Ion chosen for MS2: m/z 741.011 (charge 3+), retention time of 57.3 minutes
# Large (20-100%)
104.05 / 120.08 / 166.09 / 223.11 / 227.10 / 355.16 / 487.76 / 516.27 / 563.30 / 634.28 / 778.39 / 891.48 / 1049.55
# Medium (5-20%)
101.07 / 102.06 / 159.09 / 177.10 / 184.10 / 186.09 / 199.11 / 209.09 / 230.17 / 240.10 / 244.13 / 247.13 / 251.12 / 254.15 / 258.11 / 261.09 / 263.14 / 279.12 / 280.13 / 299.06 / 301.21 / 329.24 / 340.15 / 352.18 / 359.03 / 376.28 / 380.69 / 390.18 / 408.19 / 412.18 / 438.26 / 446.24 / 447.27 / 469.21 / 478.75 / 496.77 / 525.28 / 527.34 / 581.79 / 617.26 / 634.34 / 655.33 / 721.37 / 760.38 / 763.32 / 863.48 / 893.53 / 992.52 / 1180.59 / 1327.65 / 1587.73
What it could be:
- [TMT6plex]-AFDASGLTGMFMEPEQGGF | 99%
Elemental formula: C96[13C]4H146N21[15N]O31S2
Calculated mass: 2220.0070 Da
Observed mass: 2220.011 Da
Order not shown by the fragments: F2-D3, P14-E15
Ion assignments: imm. Q 101.07, imm. E 102.06, imm. M 104.05, imm. F 120.08, y1 166.09, int. QG 186.09, int. EP-CO 199.11, int. EP-H2O 209.09, y2 223.11, int. EP 227.10, cleaved tag 230.17, int. EQ-H2O 240.10, int. MF-CO 251.12, int. EQ 258.11, int. ME 261.09, int. MF 279.12, y3 280.13, b1 301.21, int. PEQ 355.16, y4-H2O 390.18, y4 408.19, int. PEQG 412.18, int. PEQGG 469.21, b3 563.30, y6-NH3 617.26, y6 634.28, b4 634.34, b5 721.37, b6-H2O 760.38, y7 763.32, b6 778.39, a7 863.48, b7 891.48, b8 992.52, b9 1049.55, b10 1180.59, b11 1327.65, b13 1587.73

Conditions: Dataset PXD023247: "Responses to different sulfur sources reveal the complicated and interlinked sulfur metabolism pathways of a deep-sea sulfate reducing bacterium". Taxonomy: Oceanidesulfovibrio marinus. The sample: run type: fraction series; strain: CS1; material: cells. The proteins had been digested by trypsin. Instrument used: Q Exactive Plus. Fragmentation used: HCD.